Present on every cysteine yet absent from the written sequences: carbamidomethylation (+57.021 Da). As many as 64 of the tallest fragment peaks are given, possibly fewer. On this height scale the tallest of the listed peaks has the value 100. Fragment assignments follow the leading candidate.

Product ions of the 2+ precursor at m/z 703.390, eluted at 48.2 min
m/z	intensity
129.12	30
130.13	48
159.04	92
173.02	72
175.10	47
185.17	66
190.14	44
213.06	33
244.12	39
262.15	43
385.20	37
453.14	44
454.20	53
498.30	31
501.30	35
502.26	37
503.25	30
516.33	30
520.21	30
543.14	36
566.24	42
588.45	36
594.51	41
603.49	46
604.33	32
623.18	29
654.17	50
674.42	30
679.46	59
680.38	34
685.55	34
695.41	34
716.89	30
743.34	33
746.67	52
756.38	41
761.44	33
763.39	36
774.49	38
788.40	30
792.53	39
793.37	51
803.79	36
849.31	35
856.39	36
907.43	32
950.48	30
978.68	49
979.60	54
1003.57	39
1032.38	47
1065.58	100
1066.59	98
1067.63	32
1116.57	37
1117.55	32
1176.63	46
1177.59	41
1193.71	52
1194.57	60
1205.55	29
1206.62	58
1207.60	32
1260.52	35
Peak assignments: 175.10 = y1, 185.17 = a2, 213.06 = b2, 453.14 = y3, 566.24 = y4, 654.17 = y11^2, 679.46 = y5, 680.38 = y5 13C, 792.53 = y6, 907.43 = y7, 978.68 = y8, 1065.58 = y9, 1116.57 = b10, 1117.55 = b10 13C, 1193.71 = y10
Sequence: VIQSADLLLYDR
How sure: 99%
Monoisotopic mass: 1404.7613 Da
Backbone bonds with an ion: 11 of 11
Observed mass: 1404.765 Da

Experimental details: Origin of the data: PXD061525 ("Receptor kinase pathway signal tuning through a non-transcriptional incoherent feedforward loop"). The sample was prepared from Arabidopsis thaliana. The sample: treatment: CLE45 peptide; material: roots; dose: 20 nM; time: 3 h treatment; extract: anti-GFP immunoprecipitate, gel lane 15-250 kDa. Protease: trypsin. The measurements were made on Orbitrap Fusion. Fragments were measured at unit resolution, so match them within 0.5 m/z.